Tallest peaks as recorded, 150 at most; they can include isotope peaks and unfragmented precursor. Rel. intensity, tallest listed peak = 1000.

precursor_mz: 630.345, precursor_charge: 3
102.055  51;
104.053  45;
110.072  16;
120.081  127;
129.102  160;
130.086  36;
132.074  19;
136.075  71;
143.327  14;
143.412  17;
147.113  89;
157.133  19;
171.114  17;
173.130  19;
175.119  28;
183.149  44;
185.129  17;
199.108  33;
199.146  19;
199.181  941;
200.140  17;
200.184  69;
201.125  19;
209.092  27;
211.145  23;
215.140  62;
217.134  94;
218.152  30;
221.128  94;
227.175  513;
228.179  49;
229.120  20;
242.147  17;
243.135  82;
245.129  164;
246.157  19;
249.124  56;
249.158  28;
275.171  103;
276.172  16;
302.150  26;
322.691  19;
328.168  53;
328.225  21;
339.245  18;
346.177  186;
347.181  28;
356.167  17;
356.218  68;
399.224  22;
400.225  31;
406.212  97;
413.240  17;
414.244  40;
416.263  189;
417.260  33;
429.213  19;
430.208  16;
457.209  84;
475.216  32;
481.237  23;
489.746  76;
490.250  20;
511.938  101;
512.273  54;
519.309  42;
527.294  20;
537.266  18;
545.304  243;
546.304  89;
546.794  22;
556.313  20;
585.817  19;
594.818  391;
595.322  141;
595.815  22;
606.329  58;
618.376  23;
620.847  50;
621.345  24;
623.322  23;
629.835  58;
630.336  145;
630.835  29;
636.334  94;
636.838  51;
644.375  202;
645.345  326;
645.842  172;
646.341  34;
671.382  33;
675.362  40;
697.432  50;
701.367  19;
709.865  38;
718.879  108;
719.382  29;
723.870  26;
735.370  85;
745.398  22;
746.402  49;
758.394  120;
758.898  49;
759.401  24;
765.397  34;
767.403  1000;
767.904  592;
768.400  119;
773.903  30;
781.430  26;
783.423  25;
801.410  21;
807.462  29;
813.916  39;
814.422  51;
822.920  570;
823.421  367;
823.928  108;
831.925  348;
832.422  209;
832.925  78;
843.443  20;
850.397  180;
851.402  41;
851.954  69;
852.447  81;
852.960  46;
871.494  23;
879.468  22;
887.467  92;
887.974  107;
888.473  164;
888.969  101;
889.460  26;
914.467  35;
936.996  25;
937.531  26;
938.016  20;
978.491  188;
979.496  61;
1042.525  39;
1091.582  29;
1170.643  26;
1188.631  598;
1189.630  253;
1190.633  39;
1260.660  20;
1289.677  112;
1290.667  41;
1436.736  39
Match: LLEPFTPIKDESLMGAK
Assignment confidence: secure
Competing matches: none
Modified residues: none; Chemical formula: C86H141N19O26S; Matched intensity: 78%; Protein: Aconitate hydratase A (Celly_0466, F0R9H9); Location: 541-557; Peptide ends: one end was not made by the enzyme; Order not shown by the fragments: S12-L13
Ion assignments: 767.403 y14(2+), 199.181 a2, 1188.631 y11, 767.904 y14(2+) isotope, 822.920 y15-18(2+), 227.175 b2, 594.818 y11(2+), 823.421 y15-18(2+) isotope, 831.925 y15(2+), 645.345 y12(2+), 1189.630 y11 isotope, 832.422 y15(2+) isotope, 978.491 y9, 346.177 PFT internal, 850.397 y8, 645.842 y12(2+) isotope, 245.129 PF internal, 888.473 y16(2+), 129.102 y1-18, 595.322 y11(2+) isotope, 120.081 immonium F, 758.394 y14-18(2+), 768.400 y14(2+) 2nd isotope, 1289.677 y12, 718.879 y13(2+), 823.928 y15-18(2+) 2nd isotope, 275.171 y3, 888.969 y16(2+) isotope, 511.938 y14(3+), 406.212 y4, 217.134 PF-28 internal, 636.334 y12-18(2+), 221.128 FT-28 internal, 147.113 y1, 735.370 y7, 243.135 LE internal, 832.925 y15(2+) 2nd isotope, 489.746 y9(2+), 200.184 a2 isotope, 356.218 b3, 215.140 LE-28 internal, 979.496 y9 isotope, 606.329 y6, 249.124 FT internal, 512.273 y14(3+) isotope, 328.168 PFT-18 internal, 102.055 immonium E, 636.838 y12-18(2+) isotope, 758.898 y14-18(2+) isotope, 228.179 b2 isotope, 104.053 immonium M, 183.149 PI-28 internal, 851.402 y8 isotope, 1190.633 y11 2nd isotope, 1436.736 y13, 709.865 y13-18(2+), 130.086 y1-17, 646.341 y12(2+) 2nd isotope, 199.108 TP internal, 475.216 EPFT internal, 218.152 y2, 1091.582 y10, 719.382 y13(2+) isotope, 347.181 PFT internal isotope, 759.401 y14-18(2+) 2nd isotope, 481.237 y9-17(2+), 211.145 PI internal, 879.468 y16-18(2+), 328.225 a3, 490.250 y9(2+) isotope, 556.313 PFTPI internal, 585.817 y11-18(2+), 201.125 y2-17, 171.114 TP-28 internal, 200.140 y2-18, 276.172 y3 isotope

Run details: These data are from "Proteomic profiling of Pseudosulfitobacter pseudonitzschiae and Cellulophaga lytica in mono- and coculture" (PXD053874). The study's record names Cellulophaga lytica and Pseudosulfitobacter pseudonitzschiae. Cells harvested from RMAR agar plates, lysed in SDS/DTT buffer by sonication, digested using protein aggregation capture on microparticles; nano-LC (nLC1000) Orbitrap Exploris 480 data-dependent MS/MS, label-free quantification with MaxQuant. Experimental condition: material: cells from agar colonies; medium: RMAR agar (1.2% agar). Cleavage enzyme: trypsin. MS/MS on Orbitrap Exploris 480, fragmentation by HCD.